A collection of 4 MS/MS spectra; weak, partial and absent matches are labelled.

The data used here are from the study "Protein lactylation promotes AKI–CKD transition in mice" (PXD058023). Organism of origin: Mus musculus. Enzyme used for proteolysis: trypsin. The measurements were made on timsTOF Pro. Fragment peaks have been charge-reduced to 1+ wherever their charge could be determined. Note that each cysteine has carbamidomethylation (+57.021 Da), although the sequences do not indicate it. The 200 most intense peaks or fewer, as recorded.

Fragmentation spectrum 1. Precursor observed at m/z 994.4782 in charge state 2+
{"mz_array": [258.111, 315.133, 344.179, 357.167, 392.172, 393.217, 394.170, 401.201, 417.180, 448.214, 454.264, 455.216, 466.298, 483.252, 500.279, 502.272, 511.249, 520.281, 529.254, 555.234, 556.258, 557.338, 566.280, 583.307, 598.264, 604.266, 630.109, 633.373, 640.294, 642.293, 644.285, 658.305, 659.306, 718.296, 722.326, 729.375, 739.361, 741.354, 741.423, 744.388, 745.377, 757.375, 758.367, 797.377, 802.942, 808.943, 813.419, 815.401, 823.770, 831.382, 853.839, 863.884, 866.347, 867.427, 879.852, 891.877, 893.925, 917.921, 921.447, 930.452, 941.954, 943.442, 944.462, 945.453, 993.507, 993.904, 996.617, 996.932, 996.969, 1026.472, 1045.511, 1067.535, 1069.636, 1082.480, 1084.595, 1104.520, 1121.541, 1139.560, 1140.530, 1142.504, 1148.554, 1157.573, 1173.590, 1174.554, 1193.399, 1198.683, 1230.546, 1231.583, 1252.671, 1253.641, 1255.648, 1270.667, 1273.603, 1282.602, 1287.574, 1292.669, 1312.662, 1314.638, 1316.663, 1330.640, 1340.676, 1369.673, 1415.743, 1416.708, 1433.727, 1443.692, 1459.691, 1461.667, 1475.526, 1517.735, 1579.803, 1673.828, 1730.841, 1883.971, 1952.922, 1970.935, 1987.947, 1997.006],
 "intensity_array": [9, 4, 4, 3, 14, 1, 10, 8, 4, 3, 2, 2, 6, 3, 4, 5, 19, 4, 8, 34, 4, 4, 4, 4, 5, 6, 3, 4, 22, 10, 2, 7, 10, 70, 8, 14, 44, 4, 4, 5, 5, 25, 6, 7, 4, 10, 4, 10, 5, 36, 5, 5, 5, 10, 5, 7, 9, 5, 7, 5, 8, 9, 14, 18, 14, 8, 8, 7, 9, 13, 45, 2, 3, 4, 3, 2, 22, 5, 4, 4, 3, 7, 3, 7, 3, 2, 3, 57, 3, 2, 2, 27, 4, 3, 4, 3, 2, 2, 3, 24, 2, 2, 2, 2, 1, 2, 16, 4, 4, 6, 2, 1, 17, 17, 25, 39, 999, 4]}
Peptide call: EQGK(hib)EVGETLLYYGCR, probable
PTMs: hydroxyisobutyrylation on K4; Theoretical neutral mass: 1986.9357 Da; Precursor mass error: +3.1 ppm; Backbone bonds with an ion: 12 of 15; Organism: Mus musculus; Measured neutral mass: 1986.942 Da; Residues whose order the peaks leave open: E1-Q2, G14-R16
Assignments: 258.11 -> b2; 315.13 -> b3; 344.18 -> int. ETL; 392.17 -> y3; 401.20 -> int. GK(hib)E; 511.25 -> b4-18; 529.25 -> b4; 555.23 -> y4; 640.29 -> b5-18; 658.31 -> b5; 718.30 -> y5; 729.38 -> a6; 739.36 -> b6-18; 757.38 -> b6; 797.38 -> b7-17; 831.38 -> y6; 921.45 -> y15-17^2+; 943.44 -> b8; 944.46 -> y7; 1026.47 -> b9-18; 1045.51 -> y8; 1139.56 -> b10-18; 1140.53 -> b10-17; 1157.57 -> b10; 1174.55 -> y9; 1231.58 -> y10; 1253.64 -> b11-17; 1270.67 -> b11; 1330.64 -> y11; 1416.71 -> b12-17; 1433.73 -> b12; 1459.69 -> y12; 1673.83 -> y13; 1730.84 -> y14; 1987.95 -> precursor

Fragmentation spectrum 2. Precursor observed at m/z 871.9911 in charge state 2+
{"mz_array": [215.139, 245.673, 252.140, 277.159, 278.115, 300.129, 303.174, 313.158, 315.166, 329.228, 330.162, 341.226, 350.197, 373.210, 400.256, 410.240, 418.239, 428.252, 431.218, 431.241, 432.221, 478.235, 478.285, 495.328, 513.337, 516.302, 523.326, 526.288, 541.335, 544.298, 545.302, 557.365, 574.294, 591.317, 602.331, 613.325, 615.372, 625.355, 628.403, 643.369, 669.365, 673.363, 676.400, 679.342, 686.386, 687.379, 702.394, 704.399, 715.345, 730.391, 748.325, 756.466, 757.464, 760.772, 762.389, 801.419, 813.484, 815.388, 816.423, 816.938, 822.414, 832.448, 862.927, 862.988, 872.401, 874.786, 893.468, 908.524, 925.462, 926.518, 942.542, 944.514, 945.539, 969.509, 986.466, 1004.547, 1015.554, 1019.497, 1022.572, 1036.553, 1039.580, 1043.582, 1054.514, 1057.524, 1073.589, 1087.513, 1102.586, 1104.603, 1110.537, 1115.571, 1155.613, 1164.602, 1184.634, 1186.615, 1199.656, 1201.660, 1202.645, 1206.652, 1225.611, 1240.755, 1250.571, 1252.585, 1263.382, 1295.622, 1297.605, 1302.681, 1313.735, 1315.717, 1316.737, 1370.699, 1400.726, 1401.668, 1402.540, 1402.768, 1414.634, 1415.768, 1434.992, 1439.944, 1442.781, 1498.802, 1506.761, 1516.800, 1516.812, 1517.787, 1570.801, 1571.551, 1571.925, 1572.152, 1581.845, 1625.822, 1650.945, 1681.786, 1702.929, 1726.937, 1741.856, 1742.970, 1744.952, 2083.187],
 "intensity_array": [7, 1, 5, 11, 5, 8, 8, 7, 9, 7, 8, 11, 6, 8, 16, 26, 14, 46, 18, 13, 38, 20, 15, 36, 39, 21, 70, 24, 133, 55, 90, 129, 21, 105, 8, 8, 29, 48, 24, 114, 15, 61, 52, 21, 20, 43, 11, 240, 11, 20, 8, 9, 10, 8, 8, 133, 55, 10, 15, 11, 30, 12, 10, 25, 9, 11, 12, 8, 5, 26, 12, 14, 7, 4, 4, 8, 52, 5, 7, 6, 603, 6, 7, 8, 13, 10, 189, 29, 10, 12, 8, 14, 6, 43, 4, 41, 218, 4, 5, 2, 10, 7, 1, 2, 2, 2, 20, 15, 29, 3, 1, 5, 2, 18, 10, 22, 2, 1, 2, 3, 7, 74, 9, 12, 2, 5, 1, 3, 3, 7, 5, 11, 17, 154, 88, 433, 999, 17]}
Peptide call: LINSLYPEGQAPVK(hib)K, probable
PTMs: hydroxyisobutyrylation on K14; Theoretical neutral mass: 1741.9614 Da; Precursor mass error: +3.6 ppm; Backbone bonds with an ion: 9 of 14; Organism: Mus musculus; Measured neutral mass: 1741.968 Da; Residues whose order the peaks leave open: P7-E8, P12-K15
Assignments: 315.17 -> int. INS; 400.26 -> a4; 410.24 -> b4-18; 428.25 -> b4; 513.34 -> a5; 523.33 -> b5-18; 541.34 -> b5; 557.37 -> y4; 628.40 -> y5; 676.40 -> a6; 686.39 -> b6-18; 687.38 -> b6-17; 704.40 -> b6; 756.47 -> y6; 813.48 -> y7; 862.99 -> precursor-18^2+; 969.51 -> b9-18; 1039.58 -> y9; 1115.57 -> b10; 1184.63 -> y10-18; 1186.62 -> b11; 1202.65 -> y10; 1315.72 -> y11; 1402.77 -> y12; 1498.80 -> y13-18; 1516.80 -> y13; 1742.97 -> precursor

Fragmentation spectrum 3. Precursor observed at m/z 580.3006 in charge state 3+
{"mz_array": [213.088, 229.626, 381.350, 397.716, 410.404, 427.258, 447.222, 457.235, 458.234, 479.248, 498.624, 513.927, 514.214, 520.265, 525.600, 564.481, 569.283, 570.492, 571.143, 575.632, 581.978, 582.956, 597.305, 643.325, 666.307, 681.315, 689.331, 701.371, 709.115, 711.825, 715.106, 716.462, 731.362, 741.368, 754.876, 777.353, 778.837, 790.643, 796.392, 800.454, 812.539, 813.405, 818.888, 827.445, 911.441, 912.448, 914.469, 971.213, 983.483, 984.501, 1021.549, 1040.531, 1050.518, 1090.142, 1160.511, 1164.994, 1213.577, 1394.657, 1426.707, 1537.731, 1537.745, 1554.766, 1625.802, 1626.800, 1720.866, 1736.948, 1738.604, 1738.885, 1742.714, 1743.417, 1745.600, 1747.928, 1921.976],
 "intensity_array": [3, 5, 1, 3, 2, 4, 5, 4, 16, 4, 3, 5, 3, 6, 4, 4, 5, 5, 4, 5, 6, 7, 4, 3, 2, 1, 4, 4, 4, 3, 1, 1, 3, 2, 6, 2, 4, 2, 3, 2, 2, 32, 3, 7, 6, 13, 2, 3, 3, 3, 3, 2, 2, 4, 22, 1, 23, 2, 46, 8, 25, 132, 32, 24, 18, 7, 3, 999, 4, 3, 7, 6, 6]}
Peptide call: LAQK(hib)YHPDKNPEGR, unlikely
Measured neutral mass: 1737.880 Da
Assignments: 458.23 -> y4; 520.27 -> b8^2+; 681.32 -> int. PDKNPE; 813.41 -> y13^2+; 827.45 -> b6; 912.45 -> y8; 1426.71 -> y11; 1537.75 -> y12-17; 1554.77 -> y12; 1625.80 -> y13; 1626.80 -> y13 iso1; 1738.89 -> precursor

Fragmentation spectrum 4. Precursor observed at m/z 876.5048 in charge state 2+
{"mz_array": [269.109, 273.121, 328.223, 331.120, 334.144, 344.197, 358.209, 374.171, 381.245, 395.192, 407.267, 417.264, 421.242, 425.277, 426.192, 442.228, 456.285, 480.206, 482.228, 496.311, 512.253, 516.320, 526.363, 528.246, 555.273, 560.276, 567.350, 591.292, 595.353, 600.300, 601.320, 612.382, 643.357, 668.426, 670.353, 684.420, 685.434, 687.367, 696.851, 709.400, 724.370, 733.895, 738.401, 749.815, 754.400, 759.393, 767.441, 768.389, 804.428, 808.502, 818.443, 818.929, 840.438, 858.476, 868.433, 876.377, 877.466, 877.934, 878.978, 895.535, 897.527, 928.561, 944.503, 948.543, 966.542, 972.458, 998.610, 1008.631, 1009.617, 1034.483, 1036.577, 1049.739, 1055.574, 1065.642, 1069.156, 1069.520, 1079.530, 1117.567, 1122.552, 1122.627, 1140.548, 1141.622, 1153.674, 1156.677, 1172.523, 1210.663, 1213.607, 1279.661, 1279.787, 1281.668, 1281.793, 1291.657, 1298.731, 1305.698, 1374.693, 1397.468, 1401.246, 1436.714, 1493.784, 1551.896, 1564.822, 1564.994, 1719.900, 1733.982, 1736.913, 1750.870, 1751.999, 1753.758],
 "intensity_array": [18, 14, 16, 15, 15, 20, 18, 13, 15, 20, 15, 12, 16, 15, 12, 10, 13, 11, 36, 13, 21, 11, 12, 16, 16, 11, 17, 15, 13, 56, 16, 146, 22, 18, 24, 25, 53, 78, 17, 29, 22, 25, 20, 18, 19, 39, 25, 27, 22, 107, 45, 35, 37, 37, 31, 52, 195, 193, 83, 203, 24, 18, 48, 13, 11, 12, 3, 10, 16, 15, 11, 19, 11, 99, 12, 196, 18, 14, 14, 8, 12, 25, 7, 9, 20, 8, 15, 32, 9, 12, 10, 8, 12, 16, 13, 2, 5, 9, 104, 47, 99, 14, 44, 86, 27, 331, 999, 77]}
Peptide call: VTGTNK(hib)GISPVPINLR, possible
Measured neutral mass: 1750.995 Da
Assignments: 273.12 -> int. GTN; 407.27 -> int. PVPI; 595.35 -> y5-17; 612.38 -> y5; 687.37 -> b6; 767.44 -> y14-18^2+; 808.50 -> y7; 840.44 -> b8-17; 895.54 -> y8; 944.50 -> b9; 1065.64 -> y10; 1551.90 -> y14; 1752.00 -> precursor